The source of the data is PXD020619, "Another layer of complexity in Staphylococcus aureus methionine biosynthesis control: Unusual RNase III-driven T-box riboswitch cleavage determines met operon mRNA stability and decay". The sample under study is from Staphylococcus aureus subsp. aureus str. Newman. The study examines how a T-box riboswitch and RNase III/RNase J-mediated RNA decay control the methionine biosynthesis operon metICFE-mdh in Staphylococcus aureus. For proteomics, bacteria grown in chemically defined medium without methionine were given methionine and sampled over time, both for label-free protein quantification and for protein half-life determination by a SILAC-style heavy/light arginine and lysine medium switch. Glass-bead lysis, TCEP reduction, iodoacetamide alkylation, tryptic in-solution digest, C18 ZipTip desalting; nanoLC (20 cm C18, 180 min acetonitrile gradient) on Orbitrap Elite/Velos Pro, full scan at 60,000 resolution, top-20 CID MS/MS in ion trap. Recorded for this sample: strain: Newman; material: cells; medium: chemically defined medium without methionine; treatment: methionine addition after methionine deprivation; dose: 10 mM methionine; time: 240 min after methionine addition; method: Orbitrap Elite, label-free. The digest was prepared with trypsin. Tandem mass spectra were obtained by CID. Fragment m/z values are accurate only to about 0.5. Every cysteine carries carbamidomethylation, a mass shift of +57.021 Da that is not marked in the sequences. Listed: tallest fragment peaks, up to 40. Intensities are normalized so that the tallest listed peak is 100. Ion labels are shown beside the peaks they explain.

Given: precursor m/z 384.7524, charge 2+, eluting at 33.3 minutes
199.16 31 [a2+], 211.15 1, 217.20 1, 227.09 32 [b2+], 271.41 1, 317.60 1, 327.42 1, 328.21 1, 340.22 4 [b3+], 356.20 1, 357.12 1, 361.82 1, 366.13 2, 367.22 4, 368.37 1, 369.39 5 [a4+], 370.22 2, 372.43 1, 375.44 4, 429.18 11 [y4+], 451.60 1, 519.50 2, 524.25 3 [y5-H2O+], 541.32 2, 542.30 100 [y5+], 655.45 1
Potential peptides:
1. LIIGQPK	very high, 99%
Calculated mass: 767.4905 Da | Error: -0.4 ppm | Backbone bonds with an ion: 2 of 6 | Organism: Staphylococcus aureus | Residues whose order the peaks leave open: G4-K7